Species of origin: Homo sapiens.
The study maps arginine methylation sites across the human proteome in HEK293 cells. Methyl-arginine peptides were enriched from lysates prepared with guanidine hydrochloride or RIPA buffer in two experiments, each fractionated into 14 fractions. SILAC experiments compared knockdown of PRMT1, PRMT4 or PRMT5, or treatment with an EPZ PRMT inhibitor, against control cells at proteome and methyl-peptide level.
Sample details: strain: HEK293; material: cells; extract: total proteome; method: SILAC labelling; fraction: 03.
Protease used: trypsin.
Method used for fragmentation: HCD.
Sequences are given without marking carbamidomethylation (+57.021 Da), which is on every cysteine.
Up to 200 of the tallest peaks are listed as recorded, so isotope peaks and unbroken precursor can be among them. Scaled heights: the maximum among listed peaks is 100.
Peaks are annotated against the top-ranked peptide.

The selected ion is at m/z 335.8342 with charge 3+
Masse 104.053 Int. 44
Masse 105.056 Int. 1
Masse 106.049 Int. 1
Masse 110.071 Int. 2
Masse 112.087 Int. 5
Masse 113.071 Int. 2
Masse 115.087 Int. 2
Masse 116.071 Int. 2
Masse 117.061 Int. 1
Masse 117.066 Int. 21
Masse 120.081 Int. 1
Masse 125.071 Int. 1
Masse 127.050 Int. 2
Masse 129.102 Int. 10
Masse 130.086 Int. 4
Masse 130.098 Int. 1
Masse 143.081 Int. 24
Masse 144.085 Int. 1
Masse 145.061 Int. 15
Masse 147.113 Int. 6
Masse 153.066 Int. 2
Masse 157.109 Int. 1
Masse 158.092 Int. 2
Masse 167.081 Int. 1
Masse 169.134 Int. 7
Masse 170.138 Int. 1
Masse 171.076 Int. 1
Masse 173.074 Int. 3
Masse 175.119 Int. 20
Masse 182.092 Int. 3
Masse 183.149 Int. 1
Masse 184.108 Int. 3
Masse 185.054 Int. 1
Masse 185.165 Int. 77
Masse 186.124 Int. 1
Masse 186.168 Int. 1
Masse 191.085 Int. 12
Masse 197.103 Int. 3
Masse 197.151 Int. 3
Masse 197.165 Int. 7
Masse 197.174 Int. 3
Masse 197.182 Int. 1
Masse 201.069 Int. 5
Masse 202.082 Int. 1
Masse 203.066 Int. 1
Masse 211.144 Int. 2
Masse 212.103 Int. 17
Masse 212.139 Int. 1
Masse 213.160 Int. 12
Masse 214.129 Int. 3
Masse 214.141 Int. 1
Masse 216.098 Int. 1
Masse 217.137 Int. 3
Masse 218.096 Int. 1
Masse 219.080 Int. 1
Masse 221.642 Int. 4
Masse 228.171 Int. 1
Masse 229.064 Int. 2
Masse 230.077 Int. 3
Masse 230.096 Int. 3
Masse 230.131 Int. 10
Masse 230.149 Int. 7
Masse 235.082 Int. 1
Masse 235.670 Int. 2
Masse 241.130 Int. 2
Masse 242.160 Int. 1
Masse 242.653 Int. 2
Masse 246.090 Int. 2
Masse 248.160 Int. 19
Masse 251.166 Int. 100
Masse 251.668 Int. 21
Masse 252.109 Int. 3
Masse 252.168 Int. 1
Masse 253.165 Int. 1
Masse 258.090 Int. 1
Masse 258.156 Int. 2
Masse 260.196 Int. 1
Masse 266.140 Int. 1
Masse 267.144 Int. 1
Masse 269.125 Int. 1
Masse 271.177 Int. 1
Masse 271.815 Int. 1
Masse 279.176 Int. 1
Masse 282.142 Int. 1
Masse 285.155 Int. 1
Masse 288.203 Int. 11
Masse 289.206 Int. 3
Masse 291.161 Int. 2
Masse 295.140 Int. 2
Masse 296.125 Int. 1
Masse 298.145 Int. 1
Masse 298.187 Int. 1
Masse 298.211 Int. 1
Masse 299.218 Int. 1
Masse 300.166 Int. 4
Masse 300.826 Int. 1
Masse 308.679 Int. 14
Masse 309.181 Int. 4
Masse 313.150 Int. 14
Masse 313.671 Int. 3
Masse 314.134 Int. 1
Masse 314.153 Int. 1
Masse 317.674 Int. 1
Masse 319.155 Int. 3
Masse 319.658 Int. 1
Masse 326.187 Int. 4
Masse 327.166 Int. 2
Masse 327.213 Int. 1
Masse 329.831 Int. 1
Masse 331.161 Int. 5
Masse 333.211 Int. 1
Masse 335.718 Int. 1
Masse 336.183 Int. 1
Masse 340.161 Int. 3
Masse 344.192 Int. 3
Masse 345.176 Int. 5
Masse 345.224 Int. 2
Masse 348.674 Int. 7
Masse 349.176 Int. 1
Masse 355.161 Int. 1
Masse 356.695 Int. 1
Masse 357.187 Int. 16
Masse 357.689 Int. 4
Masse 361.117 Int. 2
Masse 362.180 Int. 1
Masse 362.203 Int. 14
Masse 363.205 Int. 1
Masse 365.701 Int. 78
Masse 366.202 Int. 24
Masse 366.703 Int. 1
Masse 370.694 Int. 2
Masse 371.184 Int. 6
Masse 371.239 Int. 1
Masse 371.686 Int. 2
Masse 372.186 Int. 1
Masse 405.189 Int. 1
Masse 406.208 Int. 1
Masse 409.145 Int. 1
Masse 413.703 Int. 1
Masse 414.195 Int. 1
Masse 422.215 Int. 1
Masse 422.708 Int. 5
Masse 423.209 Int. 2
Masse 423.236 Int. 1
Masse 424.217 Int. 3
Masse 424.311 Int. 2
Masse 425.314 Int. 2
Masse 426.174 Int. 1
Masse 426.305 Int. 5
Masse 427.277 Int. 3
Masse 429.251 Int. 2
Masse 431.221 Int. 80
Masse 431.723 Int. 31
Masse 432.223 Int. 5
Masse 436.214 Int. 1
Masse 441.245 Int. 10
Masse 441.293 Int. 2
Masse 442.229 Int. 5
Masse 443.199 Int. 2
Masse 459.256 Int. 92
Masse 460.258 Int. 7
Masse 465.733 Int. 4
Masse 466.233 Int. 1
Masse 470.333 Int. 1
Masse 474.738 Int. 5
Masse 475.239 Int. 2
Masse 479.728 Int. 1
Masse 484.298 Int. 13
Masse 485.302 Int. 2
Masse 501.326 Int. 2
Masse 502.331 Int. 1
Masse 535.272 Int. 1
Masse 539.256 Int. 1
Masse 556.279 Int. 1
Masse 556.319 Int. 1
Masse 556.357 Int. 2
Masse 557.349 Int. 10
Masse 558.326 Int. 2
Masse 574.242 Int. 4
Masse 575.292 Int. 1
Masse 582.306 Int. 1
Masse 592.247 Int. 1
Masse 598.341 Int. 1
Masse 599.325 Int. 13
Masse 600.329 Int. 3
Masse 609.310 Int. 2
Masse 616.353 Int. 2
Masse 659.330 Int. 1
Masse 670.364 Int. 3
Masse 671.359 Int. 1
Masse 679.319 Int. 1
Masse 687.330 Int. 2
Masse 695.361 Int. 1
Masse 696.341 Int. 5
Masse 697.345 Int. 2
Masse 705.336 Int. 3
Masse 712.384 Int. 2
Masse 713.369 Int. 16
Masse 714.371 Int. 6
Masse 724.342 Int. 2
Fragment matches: 251.166 y4++, 431.221 y7++, 365.701 y6++, 104.053 immonium M, 431.723 y7++ isotope, 366.202 y6++ isotope, 251.668 y4++ isotope, 117.066 a2, 175.119 y1, 713.369 y6-NH3, 357.187 y6-NH3++, 145.061 b2, 308.679 y5++, 484.298 y4-NH3, 599.325 y5-NH3, 191.085 internal SM-CO, 288.203 y2, 714.371 y6-NH3 isotope, 432.223 y7++ 2nd isotope, 112.087 immonium R-NH3, 422.708 y7-NH3++, 474.738 y8++, 201.069 internal SM-H2O, 357.689 y6-NH3++ isotope, 309.181 y5++ isotope, 465.733 y8-H2O++, 300.166 y5-NH3++, 427.277 y3-NH3, 600.329 y5-NH3 isotope, 230.077 internal ND, 289.206 y2 isotope, 214.129 internal GR, 616.353 y5, 242.653 y4-NH3++, 443.199 internal NDGR, 712.384 y6-H2O, 246.090 internal MN, 485.302 y4-NH3 isotope, 475.239 y8++ isotope, 501.326 y4, 158.092 y1-NH3, 127.050 b2-H2O, 423.209 y7-NH3++ isotope, 361.117 internal MND, 466.233 y8-H2O++ isotope, 422.215 y7-H2O++, 214.141 y3-NH3++, 598.341 y5-H2O, 356.695 y6-H2O++, 366.703 y6++ 2nd isotope, 252.168 y4++ 2nd isotope, 258.090 b3-H2O, 329.831 parent-H2O+++, 271.177 y2-NH3, 327.213 internal GRL, 157.109 y1-H2O, 502.331 y4 isotope, 202.082 internal ND-CO, 218.096 internal MN-CO, 219.080 internal SM, 105.056 immonium M isotope
Proposed sequence: GSMNDGRLR
Match confidence: near certain, 99%
Modifications: none; Chemical formula: C38H68N16O14S; Theoretical neutral mass: 1004.4822 Da; Precursor mass error: -1.4 ppm; Explained intensity: 53%; From protein: FACT complex subunit SSRP1 (SSRP1, Q08945); Location: 16-24; Precursor neutral mass: 1004.481 Da; Order taken from the database: G6-R7